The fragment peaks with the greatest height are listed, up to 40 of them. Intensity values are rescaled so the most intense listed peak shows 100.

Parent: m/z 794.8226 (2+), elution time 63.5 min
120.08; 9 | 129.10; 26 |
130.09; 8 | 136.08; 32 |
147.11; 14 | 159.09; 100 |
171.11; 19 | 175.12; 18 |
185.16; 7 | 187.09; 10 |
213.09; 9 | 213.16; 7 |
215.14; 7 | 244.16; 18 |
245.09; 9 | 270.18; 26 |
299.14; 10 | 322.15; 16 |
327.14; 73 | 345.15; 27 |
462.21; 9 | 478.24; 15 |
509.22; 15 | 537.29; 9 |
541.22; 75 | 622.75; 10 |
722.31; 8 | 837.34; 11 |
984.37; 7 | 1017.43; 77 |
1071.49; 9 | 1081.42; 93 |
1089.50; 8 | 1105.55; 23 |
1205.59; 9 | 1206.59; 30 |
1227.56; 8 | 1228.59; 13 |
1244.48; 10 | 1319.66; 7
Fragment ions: immonium Y 136.08; immonium W 159.09; y1+ 175.12; int(PM(ox)) 245.09; b3-H2O+ 327.14; b3+ 345.15; y4+ 478.24; y9-CH4SO++ 509.22; y9++ 541.22; y10++ 622.75; y6+ 722.31; y7+ 837.34; y8+ 984.37; y9-CH4SO+ 1017.43; y9+ 1081.42; y10+ 1244.48
Peptide call: GTWYPM(ox)DEDMTAR (confidence 99%)
Monoisotopic mass: 1587.6334 Da; Error: -1.7 ppm; Explained intensity: 65%; Bond coverage: 7 of 12; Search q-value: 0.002; Species: Marchantia polymorpha; Precursor neutral mass: 1587.631 Da; Order not shown by the fragments: G1-W3, E8-D9, M10-A12

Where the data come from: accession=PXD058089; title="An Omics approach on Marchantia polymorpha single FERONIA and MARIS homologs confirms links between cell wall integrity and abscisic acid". Organism of origin: Marchantia polymorpha. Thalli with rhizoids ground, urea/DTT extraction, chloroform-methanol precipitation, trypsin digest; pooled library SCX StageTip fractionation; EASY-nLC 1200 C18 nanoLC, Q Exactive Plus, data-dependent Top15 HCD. The sample: run type: fraction series; material: thallus with rhizoids; pooled conditions: Tak-1, Tak-2, Mpfer-1, Mpmri-1; extract: strong cation exchange fractionation; fraction: SCX fraction 5. Digestion enzyme: trypsin. Data were collected with HCD fragmentation on Q Exactive Plus.